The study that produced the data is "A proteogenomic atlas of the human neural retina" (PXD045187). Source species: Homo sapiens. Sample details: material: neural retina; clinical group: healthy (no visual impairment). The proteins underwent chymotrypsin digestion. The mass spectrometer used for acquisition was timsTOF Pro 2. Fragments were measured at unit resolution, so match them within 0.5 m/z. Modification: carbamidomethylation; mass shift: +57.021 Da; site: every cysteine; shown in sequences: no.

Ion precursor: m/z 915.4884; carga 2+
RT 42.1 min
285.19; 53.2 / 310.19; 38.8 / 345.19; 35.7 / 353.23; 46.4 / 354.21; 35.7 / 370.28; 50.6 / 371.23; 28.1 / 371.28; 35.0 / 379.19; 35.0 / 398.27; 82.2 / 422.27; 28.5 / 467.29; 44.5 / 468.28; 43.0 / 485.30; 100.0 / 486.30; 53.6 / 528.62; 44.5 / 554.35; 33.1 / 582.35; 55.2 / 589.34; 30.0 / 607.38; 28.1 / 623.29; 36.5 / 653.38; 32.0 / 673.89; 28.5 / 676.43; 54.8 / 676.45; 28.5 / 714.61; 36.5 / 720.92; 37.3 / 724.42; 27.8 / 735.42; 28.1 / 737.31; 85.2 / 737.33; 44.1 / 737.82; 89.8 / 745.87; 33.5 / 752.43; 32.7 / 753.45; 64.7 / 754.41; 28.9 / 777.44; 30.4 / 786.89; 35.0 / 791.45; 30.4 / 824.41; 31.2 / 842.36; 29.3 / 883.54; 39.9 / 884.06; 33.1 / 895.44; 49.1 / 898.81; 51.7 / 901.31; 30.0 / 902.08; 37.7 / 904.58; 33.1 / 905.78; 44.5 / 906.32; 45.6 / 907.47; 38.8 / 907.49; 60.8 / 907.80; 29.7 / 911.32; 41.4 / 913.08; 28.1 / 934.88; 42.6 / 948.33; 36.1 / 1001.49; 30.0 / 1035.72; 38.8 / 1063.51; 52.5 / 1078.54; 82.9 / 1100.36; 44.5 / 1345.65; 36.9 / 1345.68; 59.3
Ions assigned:
y5 676.43
y6 791.45
y9 1078.54
y10 2+ 589.34
y12 1345.68
b3 285.19
b4 398.27
b5 485.30
b6 582.35
b7 653.38
b8 752.43
b5-H2O 467.29
b8-NH3 735.42
a8 724.42
Rank 1: IGNLSPAVTADDLRQLF
Confidence: firm, 99%
PTMs: none
Calculated monoisotopic mass: 1828.9683 Da
Intensity explained: 26%
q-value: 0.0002
Protein: Insulin-like growth factor 2 mRNA-binding protein 2 (IGF2BP2, Q9Y6M1)
Protein positions: 7-23
Taxon: Homo sapiens
Stretches of unproven order: I1-N3, T9-D11, L13-F17